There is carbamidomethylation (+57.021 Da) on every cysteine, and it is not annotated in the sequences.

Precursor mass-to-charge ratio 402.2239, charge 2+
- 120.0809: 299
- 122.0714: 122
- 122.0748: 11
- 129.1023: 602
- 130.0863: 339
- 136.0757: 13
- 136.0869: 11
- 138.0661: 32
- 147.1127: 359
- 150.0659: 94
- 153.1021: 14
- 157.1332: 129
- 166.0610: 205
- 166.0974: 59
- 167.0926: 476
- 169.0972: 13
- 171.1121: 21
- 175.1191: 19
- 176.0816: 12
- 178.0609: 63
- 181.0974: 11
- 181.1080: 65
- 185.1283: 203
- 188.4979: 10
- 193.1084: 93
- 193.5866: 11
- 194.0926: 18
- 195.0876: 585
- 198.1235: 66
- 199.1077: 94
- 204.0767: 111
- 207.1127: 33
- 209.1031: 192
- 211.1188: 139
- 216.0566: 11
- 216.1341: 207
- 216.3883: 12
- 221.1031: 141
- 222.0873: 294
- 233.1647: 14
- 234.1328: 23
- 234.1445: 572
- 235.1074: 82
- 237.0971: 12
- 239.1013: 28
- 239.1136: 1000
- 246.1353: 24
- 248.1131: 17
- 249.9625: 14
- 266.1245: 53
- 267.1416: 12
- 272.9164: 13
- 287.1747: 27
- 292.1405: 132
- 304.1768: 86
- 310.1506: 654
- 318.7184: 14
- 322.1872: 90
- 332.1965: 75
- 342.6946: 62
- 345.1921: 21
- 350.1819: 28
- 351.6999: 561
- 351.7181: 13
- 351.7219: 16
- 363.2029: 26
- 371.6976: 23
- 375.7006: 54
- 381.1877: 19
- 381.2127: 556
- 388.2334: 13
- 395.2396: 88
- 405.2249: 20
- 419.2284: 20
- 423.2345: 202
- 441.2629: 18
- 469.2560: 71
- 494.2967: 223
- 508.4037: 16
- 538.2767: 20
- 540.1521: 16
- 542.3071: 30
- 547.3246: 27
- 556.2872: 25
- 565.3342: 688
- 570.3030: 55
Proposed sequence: THAIFSK
Match probability: 0.99
Formula: C37H58N10O10
Explained intensity: 72%
Bonds covered: 6 of 6
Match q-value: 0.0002
Precursor neutral mass: 802.433 Da
Labelled peaks: 147.1127 -> y1, 234.1445 -> y2, 381.2127 -> y3, 494.2967 -> y4, 565.3342 -> y5, 351.6999 -> y6²⁺, 239.1136 -> b2, 310.1506 -> b3, 423.2345 -> b4, 570.3030 -> b5, 129.1023 -> y1-H2O, 130.0863 -> y1-NH3, 216.1341 -> y2-H2O, 363.2029 -> y3-H2O, 547.3246 -> y5-H2O, 342.6946 -> y6-H2O²⁺, 221.1031 -> b2-H2O, 292.1405 -> b3-H2O, 405.2249 -> b4-H2O, 211.1188 -> a2, 395.2396 -> a4, 542.3071 -> a5, 157.1332 -> AI-CO internal, 181.1080 -> HA-CO internal, 185.1283 -> AI internal, 207.1127 -> FS-CO internal, 209.1031 -> HA internal, 235.1074 -> FS internal, 322.1872 -> HAI internal, 332.1965 -> AIF internal, 419.2284 -> AIFS internal, 469.2560 -> HAIF internal, 120.0809 -> immonium F

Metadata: The sample was obtained from Saccharomyces cerevisiae. Recorded for this sample: strain: BY4742 derivative; material: purified oligosaccharyltransferase complex; genotype: OST3 complex only (ost6 deletion, OST3 overexpression, OST4-1D4 tag); extract: tryptic peptides, EndoH deglycosylated. The enzyme used for digestion was trypsin. MS/MS on Q Exactive, fragmentation by HCD.